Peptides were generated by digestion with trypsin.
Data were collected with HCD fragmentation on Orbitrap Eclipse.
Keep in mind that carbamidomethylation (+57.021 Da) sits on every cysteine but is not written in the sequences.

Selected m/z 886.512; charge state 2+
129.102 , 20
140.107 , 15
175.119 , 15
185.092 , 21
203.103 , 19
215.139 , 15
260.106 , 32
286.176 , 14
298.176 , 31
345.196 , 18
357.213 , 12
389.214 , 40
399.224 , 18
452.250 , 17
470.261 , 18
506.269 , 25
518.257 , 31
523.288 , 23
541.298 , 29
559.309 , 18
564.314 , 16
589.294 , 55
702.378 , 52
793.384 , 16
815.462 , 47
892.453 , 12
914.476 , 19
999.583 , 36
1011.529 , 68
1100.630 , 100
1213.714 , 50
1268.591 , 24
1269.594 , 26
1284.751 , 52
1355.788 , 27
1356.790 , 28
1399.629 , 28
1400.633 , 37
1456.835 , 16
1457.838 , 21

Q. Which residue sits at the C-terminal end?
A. Residue: lysine (K).

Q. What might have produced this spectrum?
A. TTLTAAITK[Propionyl]ILAEGGGAK, 0.90

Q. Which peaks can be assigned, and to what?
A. 1100.630 [y11]; 589.294 [y7]; 1284.751 [y13]; 702.378 [y8]; 1213.714 [y12]; 815.462 [y9]; 389.214 [y5]; 999.583 [y10]; 298.176 [b3-H2O]; 518.257 [y6]; 541.298 [b6-H2O]; 1356.790 [y14 13C]; 1355.788 [y14]; 1457.838 [y15 13C]; 185.092 [b2-H2O]; 129.102 [y1-H2O]; 203.103 [b2]; 470.261 [b5-H2O]; 399.224 [b4-H2O]; 559.309 [b6]; 1456.835 [y15]; 215.139 [int TL]; 286.176 [int TK[Propionyl]]; 357.213 [int LTAA]

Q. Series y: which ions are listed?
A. y5, y6, y7, y8, y9, y10, y11, y12, y13, y14 and y15.

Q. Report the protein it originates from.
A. Elongation factor Tu, mitochondrial (TUFM, P49411, Homo sapiens), residues 74 to 91.